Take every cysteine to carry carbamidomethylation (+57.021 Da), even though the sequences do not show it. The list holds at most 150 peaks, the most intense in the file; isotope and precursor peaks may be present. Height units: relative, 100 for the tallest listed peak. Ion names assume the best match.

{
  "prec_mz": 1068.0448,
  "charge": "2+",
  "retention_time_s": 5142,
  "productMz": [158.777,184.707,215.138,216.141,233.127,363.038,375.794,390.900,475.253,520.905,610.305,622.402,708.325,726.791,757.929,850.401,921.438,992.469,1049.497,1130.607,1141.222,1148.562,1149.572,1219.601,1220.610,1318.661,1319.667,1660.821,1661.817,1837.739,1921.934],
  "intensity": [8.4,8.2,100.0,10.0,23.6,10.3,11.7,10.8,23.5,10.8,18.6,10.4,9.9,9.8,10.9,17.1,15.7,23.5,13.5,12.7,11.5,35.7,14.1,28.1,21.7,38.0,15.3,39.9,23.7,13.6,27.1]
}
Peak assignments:
mz,ion
215.138,y_2
216.141,y_2 iso1
475.253,y_4
610.305,b_14^2
850.401,b_9
921.438,b_10
992.469,b_11
1049.497,b_12
1148.562,b_13
1149.572,b_13 iso1
1219.601,b_14
1220.610,b_14 iso1
1318.661,b_15
1319.667,b_15 iso1
1660.821,b_18
1661.817,b_18 iso1
Best hit: AIEHADGGVAAGVAVLDNPYPV - highly likely, 90%
Modified residues: none
Calculated monoisotopic mass: 2134.0695 Da
Backbone bonds with an ion: 9 of 21
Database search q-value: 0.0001
Protein match: Glutathione synthetase (GSS, P48637)
Neutral mass: 2134.075 Da
Residues the ladder does not order: A1-V9, L16-N18, P19-Y20, P21-V22

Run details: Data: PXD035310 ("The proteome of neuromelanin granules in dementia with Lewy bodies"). The material is from Homo sapiens. Peptides were generated by digestion with trypsin. Instrument: Orbitrap Fusion Lumos (fragmentation by HCD).